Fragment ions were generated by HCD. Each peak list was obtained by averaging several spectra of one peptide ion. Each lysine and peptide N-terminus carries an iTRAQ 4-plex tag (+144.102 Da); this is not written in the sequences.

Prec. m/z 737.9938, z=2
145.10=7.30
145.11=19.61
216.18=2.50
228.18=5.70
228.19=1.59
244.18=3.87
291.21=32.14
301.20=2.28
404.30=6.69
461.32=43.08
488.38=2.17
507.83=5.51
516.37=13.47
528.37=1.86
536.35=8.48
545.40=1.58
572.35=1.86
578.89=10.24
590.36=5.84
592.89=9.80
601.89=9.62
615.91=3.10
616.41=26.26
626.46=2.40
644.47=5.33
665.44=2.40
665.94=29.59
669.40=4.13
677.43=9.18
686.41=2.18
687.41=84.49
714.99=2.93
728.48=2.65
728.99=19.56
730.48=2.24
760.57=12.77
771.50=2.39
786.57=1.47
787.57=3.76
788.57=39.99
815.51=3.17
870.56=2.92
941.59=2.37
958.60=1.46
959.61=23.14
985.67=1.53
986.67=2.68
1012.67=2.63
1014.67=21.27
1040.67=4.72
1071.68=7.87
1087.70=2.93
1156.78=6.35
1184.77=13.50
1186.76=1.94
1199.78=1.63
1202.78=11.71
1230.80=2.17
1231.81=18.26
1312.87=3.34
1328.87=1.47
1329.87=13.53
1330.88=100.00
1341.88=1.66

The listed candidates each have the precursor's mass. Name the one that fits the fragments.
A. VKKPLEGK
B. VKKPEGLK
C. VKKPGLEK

Answer: B

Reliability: 99%
Annotation: {"y1": 291.21, "y2": 404.30, "y3": 461.32, "y4": 590.36, "y5": 687.41, "y6": 959.61, "y7": 1231.81, "y7++": 616.41, "b1": 244.18, "b2": 516.37, "b3": 788.57, "b5": 1014.67, "b5++": 507.83, "b6": 1071.68, "b6++": 536.35, "b7": 1184.77, "b7++": 592.89, "y4-H2O": 572.35, "y5-H2O": 669.40, "y6-H2O": 941.59, "a1": 216.18, "a2": 488.38, "a3": 760.57, "a5": 986.67, "a7": 1156.78, "prec-H2O++": 728.99, "internal KK": 545.40, "internal KKPE": 771.50, "tag ion": 145.11}